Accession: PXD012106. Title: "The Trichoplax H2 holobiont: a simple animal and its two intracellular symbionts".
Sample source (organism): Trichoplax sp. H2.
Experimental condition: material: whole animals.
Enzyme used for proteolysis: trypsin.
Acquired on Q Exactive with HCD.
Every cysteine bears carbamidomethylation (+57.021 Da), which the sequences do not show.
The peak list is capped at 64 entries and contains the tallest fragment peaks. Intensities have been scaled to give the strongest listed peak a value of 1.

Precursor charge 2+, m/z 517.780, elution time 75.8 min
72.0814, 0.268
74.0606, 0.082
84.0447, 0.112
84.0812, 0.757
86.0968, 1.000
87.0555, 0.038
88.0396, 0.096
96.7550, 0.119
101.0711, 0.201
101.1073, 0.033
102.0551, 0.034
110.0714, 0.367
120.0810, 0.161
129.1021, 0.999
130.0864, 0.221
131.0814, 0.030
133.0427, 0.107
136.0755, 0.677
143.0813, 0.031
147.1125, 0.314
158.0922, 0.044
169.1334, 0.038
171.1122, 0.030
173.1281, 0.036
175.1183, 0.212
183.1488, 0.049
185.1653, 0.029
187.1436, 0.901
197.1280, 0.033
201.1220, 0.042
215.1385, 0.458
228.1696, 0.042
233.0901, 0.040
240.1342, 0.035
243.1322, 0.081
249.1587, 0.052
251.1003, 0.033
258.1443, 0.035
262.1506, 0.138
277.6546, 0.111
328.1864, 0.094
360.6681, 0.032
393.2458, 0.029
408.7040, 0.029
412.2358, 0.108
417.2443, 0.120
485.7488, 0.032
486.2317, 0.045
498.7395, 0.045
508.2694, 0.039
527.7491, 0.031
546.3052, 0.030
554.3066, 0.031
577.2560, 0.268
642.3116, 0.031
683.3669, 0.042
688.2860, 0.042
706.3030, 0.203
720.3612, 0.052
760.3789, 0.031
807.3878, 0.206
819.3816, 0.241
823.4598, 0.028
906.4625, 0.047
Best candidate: KVSPDDFVK 90%
Molecular formula: C47H75N11O15
Theoretical neutral mass: 1033.5444 Da
Order not shown by the fragments: P4-D5, F7-V8
Annotated peaks:
72.0814 imm(V)
84.0812 imm(K-17)
88.0396 imm(D)
101.1073 a1
120.0810 imm(F)
129.1021 y1-18
130.0864 y1-17
147.1125 y1
228.1696 b2
393.2458 y3
508.2694 y4
642.3116 b6
720.3612 y6
807.3878 y7
906.4625 y8